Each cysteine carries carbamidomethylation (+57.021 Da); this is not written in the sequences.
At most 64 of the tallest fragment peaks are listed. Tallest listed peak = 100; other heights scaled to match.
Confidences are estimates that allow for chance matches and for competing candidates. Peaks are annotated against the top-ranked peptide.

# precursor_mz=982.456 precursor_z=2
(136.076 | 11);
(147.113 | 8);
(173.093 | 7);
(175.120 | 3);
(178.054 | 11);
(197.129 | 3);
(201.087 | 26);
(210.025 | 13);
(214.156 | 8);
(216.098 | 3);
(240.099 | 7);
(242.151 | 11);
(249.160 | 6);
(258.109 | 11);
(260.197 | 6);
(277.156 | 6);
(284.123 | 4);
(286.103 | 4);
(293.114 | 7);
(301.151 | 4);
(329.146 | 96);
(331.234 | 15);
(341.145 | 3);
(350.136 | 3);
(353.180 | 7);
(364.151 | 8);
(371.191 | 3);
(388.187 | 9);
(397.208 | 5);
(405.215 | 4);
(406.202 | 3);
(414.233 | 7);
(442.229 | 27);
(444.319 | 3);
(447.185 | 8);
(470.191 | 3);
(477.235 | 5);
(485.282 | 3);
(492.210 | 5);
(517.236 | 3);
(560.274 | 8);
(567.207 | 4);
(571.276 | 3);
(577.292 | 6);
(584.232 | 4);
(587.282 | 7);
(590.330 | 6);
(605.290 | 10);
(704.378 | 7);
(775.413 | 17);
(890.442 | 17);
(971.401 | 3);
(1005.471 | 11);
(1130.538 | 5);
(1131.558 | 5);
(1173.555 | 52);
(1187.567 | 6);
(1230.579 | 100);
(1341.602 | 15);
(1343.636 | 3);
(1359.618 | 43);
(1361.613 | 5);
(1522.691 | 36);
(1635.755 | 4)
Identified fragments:
  147.113 y_1
  173.093 a_2
  201.087 b_2
  301.151 a_3
  329.146 b_3
  414.233 a_4
  442.229 b_4
  1522.691 y_14
  1635.755 y_15
Top candidate: EAQLIQTNDSTADSEDVK
Conf.: 90%
Chemical formula: C79H130N22O36; Calculated mass: 1962.9018 Da; Explained intensity: 28%; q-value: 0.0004; Taxon: Saccharomyces cerevisiae; Stretches of unproven order: E1-A2, I5-V17

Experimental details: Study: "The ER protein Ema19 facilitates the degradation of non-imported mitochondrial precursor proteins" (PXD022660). The study's record names Chlamydomonas reinhardtii and Saccharomyces cerevisiae. Conditions of this sample: material: cell lysate; medium: full medium with 2% glucose; extract: GFP-Trap co-immunoprecipitation, on-bead tryptic digest. Proteolysis: trypsin. Which instrument? Q Exactive HF. Note that fragments of known charge are reported as if singly charged.